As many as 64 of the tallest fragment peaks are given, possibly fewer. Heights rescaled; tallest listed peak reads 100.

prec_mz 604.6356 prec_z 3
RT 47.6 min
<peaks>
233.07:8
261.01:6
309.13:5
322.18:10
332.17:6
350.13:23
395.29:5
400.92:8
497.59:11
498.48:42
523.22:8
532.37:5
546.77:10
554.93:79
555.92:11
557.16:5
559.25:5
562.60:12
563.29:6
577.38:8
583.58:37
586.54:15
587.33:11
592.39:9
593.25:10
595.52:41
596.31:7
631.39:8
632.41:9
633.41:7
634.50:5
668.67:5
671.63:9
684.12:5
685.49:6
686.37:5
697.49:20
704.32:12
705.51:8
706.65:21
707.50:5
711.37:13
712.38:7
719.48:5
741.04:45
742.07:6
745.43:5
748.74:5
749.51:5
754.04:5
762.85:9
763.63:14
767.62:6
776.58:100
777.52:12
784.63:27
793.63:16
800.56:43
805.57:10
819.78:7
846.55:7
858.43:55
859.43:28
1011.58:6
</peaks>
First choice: MVTSGEVPPNPMFHLR
Reliability: high, 99%
Modified residues: none | Calculated mass: 1810.8858 Da | Bonds covered: 6 of 15 | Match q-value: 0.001 | Order taken from the database: M1-T3, G5-V7, P9-N10, P11-H14, L15-R16
Peak annotations: 800.56 (y6), 1011.58 (y8), 554.93 (y9 2+), 697.49 (y12 2+), 741.04 (y13 2+), 332.17 (b3), 704.32 (b7), 762.85 (b14 2+)

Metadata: Metaproteomics of a methanogenic limonene-degrading enrichment culture containing Methanosaeta and the Omnitrophica (OP3) epibiont Candidatus Velamenicoccus archaeovorus, to study its predatory metabolism. Two replicate cultures were split by differential centrifugation into three cell fractions (10kS cells, 100S aggregates, 100S cells), each separated by SDS-PAGE into 10 gel slices. Digestion was done with trypsin. These are CID spectra acquired on LTQ Orbitrap Velos. Expect fragment mass errors of up to 0.5 m/z.